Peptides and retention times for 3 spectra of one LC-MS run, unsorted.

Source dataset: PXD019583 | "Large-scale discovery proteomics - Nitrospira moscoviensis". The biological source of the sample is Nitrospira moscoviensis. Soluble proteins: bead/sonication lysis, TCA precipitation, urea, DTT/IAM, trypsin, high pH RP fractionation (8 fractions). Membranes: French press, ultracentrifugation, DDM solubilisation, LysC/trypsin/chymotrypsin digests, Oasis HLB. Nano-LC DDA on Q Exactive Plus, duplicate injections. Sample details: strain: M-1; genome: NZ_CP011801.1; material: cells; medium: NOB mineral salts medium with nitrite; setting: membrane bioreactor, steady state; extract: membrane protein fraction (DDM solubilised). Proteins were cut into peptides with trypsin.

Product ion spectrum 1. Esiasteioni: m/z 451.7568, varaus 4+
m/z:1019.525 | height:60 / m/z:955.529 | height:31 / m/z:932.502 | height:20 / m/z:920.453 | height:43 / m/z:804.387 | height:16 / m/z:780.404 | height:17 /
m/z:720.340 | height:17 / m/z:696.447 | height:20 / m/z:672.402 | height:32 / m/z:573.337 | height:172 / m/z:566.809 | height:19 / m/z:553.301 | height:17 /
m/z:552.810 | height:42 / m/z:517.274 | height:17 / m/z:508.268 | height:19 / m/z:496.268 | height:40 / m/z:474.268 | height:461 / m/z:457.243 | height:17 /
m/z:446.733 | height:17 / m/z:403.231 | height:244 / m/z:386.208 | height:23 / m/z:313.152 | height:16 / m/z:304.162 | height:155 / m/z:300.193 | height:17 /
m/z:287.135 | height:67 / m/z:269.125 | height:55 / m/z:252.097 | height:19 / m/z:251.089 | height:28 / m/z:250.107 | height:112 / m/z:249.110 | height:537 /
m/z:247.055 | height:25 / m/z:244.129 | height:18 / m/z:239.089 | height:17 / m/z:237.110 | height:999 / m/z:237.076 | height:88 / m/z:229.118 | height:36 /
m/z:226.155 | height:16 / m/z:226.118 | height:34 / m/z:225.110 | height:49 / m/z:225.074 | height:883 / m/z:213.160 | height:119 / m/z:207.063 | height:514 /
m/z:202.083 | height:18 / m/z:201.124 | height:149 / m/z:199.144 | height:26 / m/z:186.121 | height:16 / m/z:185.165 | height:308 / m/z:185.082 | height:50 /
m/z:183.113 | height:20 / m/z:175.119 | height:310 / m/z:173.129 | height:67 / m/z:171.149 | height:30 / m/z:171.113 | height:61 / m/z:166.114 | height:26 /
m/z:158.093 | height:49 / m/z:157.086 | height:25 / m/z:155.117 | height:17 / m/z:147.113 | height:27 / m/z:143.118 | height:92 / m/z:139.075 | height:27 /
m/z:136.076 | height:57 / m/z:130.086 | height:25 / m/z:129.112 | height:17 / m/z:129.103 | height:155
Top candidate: VLSNKM[Oxidation]DKTVVVAVER [99%]
Annotation:
* 129.112 = R immonium
* 158.093 = y(1)-17
* 175.119 = y(1)
* 185.165 = a(2)
* 213.160 = b(2)
* 287.135 = y(2)-17
* 300.193 = b(3)
* 304.162 = y(2)
* 386.208 = y(3)-17
* 403.231 = y(3)
* 457.243 = y(4)-17
* 474.268 = y(4)
* 508.268 = b(9)-18^2
* 517.274 = b(9)^2
* 566.809 = b(10)^2
* 573.337 = y(5)
* 672.402 = y(6)
* 804.387 = b(7)
RT: 13.4 min

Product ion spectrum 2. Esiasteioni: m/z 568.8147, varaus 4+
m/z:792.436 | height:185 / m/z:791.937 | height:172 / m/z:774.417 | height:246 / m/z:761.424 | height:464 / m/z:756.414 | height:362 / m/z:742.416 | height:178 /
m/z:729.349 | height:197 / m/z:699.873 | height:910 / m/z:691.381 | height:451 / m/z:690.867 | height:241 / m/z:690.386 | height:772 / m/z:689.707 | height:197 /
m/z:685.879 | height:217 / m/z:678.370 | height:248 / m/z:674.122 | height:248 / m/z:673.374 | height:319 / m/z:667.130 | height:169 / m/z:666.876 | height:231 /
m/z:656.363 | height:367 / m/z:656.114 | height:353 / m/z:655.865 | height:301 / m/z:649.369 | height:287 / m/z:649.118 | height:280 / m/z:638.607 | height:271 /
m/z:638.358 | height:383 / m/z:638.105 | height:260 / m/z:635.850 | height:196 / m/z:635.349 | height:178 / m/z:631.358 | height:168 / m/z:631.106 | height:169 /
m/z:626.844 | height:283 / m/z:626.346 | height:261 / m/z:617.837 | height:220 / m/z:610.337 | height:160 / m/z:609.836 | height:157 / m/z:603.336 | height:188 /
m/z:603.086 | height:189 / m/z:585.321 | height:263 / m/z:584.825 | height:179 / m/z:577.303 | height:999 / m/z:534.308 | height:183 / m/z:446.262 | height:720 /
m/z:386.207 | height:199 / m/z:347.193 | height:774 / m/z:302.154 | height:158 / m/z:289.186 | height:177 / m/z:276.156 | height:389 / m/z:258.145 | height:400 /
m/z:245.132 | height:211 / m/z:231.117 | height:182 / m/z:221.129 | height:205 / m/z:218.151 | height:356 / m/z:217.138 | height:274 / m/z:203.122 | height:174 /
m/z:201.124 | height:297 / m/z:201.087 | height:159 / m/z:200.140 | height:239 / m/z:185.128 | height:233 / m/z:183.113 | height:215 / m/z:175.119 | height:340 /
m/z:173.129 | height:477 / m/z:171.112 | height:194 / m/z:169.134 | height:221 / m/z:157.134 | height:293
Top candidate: KAVQEIRNQTTELALMVAEK [99%]
Annotation:
* 157.134 = int LA-28
* 171.112 = int AV
* 183.113 = b(2)-17
* 185.128 = int LA
* 200.140 = b(2)
* 201.087 = int AE
* 203.122 = int MV-28
* 217.138 = int LM-28
* 231.117 = int MV
* 245.132 = int LM
* 258.145 = y(2)-18
* 276.156 = y(2)
* 302.154 = int MVA
* 347.193 = y(3)
* 446.262 = y(4)
* 534.308 = b(9)^2
* 577.303 = y(5)
* 584.825 = b(10)^2
* 626.346 = b(11)-18^2
* 626.844 = b(11)-17^2
* 635.349 = b(11)^2
* 635.850 = b(11)^2+i
* 690.386 = y(6)
* 690.867 = b(12)-18^2
* 699.873 = b(12)^2
* 756.414 = b(13)^2
* 761.424 = y(7)
* 791.937 = b(14)^2
* 792.436 = b(14)^2+i
RT: 26.8 min

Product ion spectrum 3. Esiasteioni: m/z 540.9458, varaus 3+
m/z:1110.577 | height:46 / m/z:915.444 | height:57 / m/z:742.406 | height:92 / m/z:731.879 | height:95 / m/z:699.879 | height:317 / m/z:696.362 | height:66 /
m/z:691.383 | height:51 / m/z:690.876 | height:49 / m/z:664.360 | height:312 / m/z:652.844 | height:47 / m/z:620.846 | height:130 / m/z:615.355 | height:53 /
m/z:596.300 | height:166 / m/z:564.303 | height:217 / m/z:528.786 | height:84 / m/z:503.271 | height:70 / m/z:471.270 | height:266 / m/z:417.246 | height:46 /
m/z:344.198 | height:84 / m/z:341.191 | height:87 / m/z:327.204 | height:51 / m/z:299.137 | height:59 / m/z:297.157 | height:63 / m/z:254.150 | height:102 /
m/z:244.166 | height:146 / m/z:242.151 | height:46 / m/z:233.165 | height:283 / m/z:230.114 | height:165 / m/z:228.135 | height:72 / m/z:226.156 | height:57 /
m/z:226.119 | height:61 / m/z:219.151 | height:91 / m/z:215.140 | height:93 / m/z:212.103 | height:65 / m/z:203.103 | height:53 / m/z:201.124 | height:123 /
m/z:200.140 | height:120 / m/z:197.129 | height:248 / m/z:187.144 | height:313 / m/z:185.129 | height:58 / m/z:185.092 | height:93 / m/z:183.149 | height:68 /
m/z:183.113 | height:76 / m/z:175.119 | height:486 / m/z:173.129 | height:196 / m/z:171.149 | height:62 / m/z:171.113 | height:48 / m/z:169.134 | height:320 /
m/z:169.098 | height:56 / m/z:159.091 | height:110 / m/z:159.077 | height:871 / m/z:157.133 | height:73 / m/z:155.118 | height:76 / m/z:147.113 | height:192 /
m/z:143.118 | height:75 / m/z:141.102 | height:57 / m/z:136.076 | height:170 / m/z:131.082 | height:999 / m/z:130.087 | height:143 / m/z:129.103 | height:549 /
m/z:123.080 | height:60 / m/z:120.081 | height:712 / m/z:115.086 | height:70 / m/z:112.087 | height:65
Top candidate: SAASLADM[Oxidation]VWRLER [99%]
Annotation:
* 112.087 = R-17 immonium
* 131.082 = a(2)
* 159.077 = b(2)
* 159.091 = W immonium
* 175.119 = y(1)
* 212.103 = b(3)-18
* 230.114 = b(3)
* 299.137 = b(4)-18
* 417.246 = y(3)
* 471.270 = y(7)-64^2
* 503.271 = y(7)^2
* 564.303 = y(9)-64^2
* 596.300 = y(9)^2
* 620.846 = y(10)-64^2
* 652.844 = y(10)^2
* 664.360 = y(11)-64^2
* 696.362 = y(11)^2
* 699.879 = y(12)-64^2
* 731.879 = y(12)^2
* 742.406 = y(5)-17
RT: 28.6 min